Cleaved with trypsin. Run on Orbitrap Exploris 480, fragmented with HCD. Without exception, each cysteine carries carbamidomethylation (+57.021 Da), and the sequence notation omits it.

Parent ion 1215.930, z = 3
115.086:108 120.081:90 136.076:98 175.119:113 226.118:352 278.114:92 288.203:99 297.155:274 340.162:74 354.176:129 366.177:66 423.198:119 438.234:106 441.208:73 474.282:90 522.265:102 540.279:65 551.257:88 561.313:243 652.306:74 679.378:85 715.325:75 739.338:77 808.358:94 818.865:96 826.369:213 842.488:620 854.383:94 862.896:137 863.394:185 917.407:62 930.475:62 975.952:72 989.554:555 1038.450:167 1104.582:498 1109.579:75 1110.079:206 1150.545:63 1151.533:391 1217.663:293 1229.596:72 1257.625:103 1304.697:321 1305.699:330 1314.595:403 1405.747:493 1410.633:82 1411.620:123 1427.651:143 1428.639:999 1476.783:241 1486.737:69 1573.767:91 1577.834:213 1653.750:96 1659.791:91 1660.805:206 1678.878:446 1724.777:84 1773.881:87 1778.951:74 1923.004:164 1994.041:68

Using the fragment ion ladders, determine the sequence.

Precursor (3+) at m/z 1215.930: neutral mass 3644.768 Da.

y ladder (C-terminus first), start = water + proton (19.018):
y1 175.119: +156.101 = R
y2 288.203: +113.084 = L/I
y3 474.282: +186.079 = W
y4 561.313: +87.031 = S
y? 842.488: +281.175 = a gap, left open
y? 989.554: +147.066 = F
y? 1104.582: +115.028 = D
y? 1217.663: +113.081 = L/I
y? 1304.697: +87.034 = S
y? 1405.747: +101.050 = T
y? 1476.783: +71.036 = A
y? 1577.834: +101.051 = T
y? 1678.878: +101.044 = T
Taking the last y ion from MH+ leaves 1966.90 = a gap, left open

The b ions, taken from the N-terminus, build up from a proton (1.007):
b? 366.177: +365.170 = a gap, left open
b? 423.198: +57.021 = G
b? 551.257: +128.059 = Q
b? 652.306: +101.049 = T
b? 739.338: +87.032 = S
b? 826.369: +87.031 = S
b? 1038.450: +212.081 = a gap (could be D + P, in either order)
b? 1151.533: +113.083 = L/I
b? 1314.595: +163.062 = Y
b? 1428.639: +114.044 = N
b? 1653.750: +225.111 = a gap (could be P + Q, in either order)
b? 1724.777: +71.027 = A

b 1724.777 plus y 1678.878 differs from the neutral mass plus two protons by 243.13 = a gap (could be D + K, or R + S, in either order)

Reading, N- to C-terminus: <365.170>GQTSS<212.081>LYN<225.111>A<243.13>TTATSLDF<281.175>SWLR (unresolved stretches are given as masses). Any L could be I.

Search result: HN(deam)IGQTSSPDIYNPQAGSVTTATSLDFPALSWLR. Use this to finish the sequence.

HN(deam)I accounts for the 365.170 gap (calc. 365.170).
PD accounts for the 212.081 gap (calc. 212.080).
PQ accounts for the 225.111 gap (calc. 225.111).
GSV accounts for the 243.13 gap (calc. 243.122).
PAL accounts for the 281.175 gap (calc. 281.174).
Total: 3644.775 Da calculated, 3644.768 Da from the precursor.

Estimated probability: 0.95
Assigned peaks: [(1428.639, "b(13)"), (842.488, "y(7)"), (989.554, "y(8)"), (1104.582, "y(9)"), (1405.747, "y(12)"), (1678.878, "y(15)"), (1314.595, "b(12)"), (1151.533, "b(11)"), (226.118, "PQ internal"), (1305.699, "y(11) iso1"), (1304.697, "y(11)"), (1217.663, "y(10)"), (297.155, "PQA internal"), (561.313, "y(4)"), (1476.783, "y(13)"), (1577.834, "y(14)"), (826.369, "b(8)"), (863.394, "b(16) 2+ iso1"), (1038.450, "b(10)"), (862.896, "b(16) 2+"), (354.176, "PQAG internal"), (1411.620, "b(13)-NH3"), (423.198, "b(4)"), (175.119, "y(1)"), (288.203, "y(2)"), (136.076, "immonium Y"), (1653.750, "b(15)"), (818.865, "b(15)-NH3 2+"), (808.358, "b(8)-H2O"), (854.383, "b(16)-NH3 2+"), (278.114, "YN internal"), (474.282, "y(3)"), (120.081, "immonium F"), (551.257, "b(5)"), (1724.777, "b(16)"), (1410.633, "b(13)-H2O"), (739.338, "b(7)"), (1109.579, "y(21) 2+"), (652.306, "b(6)"), (340.162, "NPQ internal"), (441.208, "PQAGS internal"), (975.952, "b(19)-NH3 2+"), (366.177, "b(3)"), (540.279, "PQAGSV internal")]